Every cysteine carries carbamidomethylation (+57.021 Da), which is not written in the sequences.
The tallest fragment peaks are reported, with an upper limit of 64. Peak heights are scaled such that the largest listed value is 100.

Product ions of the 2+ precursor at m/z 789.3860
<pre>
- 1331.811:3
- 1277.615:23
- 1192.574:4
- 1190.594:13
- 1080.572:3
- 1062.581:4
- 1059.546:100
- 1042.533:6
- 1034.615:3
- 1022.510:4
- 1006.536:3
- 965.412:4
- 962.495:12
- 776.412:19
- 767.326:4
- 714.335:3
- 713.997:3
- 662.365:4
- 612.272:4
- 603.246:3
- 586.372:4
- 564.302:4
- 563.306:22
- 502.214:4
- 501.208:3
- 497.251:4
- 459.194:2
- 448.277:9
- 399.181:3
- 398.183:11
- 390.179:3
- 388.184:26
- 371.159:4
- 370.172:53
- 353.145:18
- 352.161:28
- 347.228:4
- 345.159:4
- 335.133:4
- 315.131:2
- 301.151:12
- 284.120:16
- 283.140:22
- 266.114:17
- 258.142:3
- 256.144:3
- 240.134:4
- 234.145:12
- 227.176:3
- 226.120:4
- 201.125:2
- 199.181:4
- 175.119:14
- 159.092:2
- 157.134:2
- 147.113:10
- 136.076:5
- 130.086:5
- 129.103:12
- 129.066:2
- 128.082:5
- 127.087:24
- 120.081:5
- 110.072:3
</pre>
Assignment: (carb)-EKSMPWNVDTLSK
Chance of being right: 0.98
Calculated mass: 1576.7555 Da | Precursor mass error: +1.2 ppm | Explained intensity: 65% | Backbone bonds with an ion: 11 of 12 | Protein: Hsp90 co-chaperone Cdc37 (CDC37, Q16543) | Protein positions: 109-121 | Measured neutral mass: 1576.757 Da
Annotation: y1 (147.11), y2 (234.15), y3 (347.23), y4 (448.28), y5 (563.31), y6 (662.37), y7 (776.41), y8 (962.50), y9 (1059.55), y10 (1190.59), y11 (1277.62), b2 (301.15), b3 (388.18), y1-H2O (129.10), y1-NH3 (130.09), y9-NH3 (1042.53), b2-H2O (283.14), b2-NH3 (284.12), b3-H2O (370.17), b3-NH3 (371.16), b4-H2O (501.21), LS internal (201.13), PWN internal (398.18), PWNV internal (497.25), SMPW internal (502.21), imm(W) (159.09)

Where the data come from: Sample species: Homo sapiens. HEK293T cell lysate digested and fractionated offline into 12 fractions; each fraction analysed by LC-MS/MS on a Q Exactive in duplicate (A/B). Recorded for this sample: strain: HEK293T; material: cells; method: Q Exactive, data-dependent MS/MS. The protease here was trypsin. Fragmentation method: HCD.